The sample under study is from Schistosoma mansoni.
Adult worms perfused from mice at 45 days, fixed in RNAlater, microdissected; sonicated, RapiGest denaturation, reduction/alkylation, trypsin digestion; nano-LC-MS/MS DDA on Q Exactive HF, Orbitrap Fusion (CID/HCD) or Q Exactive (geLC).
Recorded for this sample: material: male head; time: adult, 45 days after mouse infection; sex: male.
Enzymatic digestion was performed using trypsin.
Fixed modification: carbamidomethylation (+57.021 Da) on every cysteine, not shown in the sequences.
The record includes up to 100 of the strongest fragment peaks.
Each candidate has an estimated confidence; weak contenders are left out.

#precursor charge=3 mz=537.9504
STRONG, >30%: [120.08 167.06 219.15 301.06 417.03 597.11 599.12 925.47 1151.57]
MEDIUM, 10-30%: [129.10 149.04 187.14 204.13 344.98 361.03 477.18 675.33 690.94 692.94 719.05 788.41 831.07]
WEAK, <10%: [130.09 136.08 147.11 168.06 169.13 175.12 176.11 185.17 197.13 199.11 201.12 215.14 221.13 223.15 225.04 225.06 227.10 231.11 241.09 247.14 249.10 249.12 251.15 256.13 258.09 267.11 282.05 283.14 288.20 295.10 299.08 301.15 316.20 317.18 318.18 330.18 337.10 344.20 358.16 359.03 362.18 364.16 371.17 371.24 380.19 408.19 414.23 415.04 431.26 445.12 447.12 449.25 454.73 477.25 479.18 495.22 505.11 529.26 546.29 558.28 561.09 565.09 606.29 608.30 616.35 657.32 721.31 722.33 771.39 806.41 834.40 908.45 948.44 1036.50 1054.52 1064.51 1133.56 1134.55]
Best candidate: VFTLPEHLEDLNGK
Estimated confidence: 99%
Modified residues: none
Calculated monoisotopic mass: 1610.8304 Da
Matched intensity: 34%
Species: Schistosoma mansoni
Order not fixed by the main ion series: V1-F2, T3-L4
Peak annotations:
147.11: y(1)
204.13: y(2)
318.18: y(3)
431.26: y(4)
546.29: y(5)
675.33: y(6)
788.41: y(7)
925.47: y(8)
1054.52: y(9)
1151.57: y(10)
247.14: b(2)
129.10: y(1)-H2O
130.09: y(1)-NH3
301.15: y(3)-NH3
414.23: y(4)-NH3
529.26: y(5)-NH3
657.32: y(6)-H2O
771.39: y(7)-NH3
908.45: y(8)-NH3
454.73: y(8)-NH3++
1036.50: y(9)-H2O
1133.56: y(10)-H2O
1134.55: y(10)-NH3
330.18: b(3)-H2O
219.15: a(2)
358.16: internal LED
362.18: internal EHL-H2O
364.16: internal PEH
380.19: internal EHL
495.22: internal HLED
606.29: internal PEHLE
721.31: internal PEHLED
120.08: F immonium